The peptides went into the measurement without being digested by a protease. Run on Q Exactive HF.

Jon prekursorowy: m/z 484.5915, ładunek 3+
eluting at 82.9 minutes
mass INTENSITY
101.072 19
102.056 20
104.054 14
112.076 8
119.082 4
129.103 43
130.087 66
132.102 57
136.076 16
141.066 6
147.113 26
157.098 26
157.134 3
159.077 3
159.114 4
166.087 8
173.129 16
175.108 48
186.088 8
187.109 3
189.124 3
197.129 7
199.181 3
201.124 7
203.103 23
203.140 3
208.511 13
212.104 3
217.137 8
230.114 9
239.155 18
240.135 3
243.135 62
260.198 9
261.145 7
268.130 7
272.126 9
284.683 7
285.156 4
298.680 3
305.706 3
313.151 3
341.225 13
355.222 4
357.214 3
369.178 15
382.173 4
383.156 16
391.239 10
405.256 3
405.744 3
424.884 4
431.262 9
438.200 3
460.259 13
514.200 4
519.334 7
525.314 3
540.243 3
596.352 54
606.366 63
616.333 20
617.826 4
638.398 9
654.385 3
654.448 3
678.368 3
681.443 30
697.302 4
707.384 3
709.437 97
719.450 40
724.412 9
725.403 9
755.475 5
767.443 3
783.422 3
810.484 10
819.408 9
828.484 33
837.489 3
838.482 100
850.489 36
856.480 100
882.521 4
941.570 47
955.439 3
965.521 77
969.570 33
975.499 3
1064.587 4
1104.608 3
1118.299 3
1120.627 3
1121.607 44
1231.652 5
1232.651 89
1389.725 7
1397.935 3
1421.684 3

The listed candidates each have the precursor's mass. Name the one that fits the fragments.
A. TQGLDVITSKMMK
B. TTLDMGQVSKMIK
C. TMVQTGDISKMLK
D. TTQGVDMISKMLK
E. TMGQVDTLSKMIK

(D)
b and y ion matches: 2 for A, 6 for B, 6 for C, 11 for D and 6 for E.

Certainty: 99%
Matched peaks: {"Imm-Q": 101.072, "Imm-M": 104.054, "y1-H2O": 129.103, "y1-NH3": 130.087, "y1": 147.113, "a2": 175.108, "b2": 203.103, "y2": 260.198, "internal GVD": 272.126, "internal QGV": 285.156, "b3-H2O": 313.151, "y3": 391.239, "internal MISK": 460.259, "y4": 519.334, "y5": 606.366, "y11-H2O(2+)": 616.333, "y6": 719.450, "y7": 850.489, "y8": 965.521, "y9": 1064.587, "y10": 1121.607, "y11-H2O": 1231.652, "y11-NH3": 1232.651}